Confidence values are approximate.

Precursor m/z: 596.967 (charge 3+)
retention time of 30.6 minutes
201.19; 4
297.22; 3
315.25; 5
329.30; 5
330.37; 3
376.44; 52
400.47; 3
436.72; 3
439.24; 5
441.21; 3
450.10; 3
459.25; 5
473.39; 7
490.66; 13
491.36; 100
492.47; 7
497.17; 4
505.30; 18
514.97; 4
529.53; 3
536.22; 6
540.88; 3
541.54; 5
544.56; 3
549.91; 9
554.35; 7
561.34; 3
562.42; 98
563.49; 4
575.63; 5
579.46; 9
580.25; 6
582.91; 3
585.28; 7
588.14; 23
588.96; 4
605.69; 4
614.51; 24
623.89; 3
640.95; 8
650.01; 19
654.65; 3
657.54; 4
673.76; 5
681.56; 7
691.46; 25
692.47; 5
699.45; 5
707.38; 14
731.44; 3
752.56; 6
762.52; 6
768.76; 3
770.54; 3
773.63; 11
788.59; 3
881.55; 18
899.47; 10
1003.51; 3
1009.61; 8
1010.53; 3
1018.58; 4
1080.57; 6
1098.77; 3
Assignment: ENALDRAEQAEADK(+229.16), 65%; alternatively ENAIDRAEQAEADK(+229.16), 35%
Neutral mass: 1787.879 Da
Interpreted peaks (top candidate):
  491.36 y2
  562.42 y3
  376.44 y1
  691.46 y4
  614.51 b11++
  650.01 b12++
  881.55 b8-H2O
  505.30 b9-H2O++
  707.38 b13++
  773.63 y12++
  899.47 b8
  549.91 b10++
  1009.61 b9-H2O
  473.39 y2-H2O
  492.47 y2 isotope
  762.52 y5
  1080.57 b10-H2O
  699.45 b6
  692.47 y4 isotope
  315.25 b3
  563.49 y3 isotope
  623.89 y9++
  297.22 b3-H2O
  770.54 b7

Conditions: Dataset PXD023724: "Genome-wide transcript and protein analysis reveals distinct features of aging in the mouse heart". The biological material was derived from Mus musculus. The sample: strain: Diversity Outbred; material: heart; mixed in run: 10 mice of ages 6, 12 and 18 months, both sexes. Proteolytic enzyme: trypsin. Instrument = Orbitrap Fusion; fragmentation = CID. The fragment scans are low resolution (about ±0.5 m/z).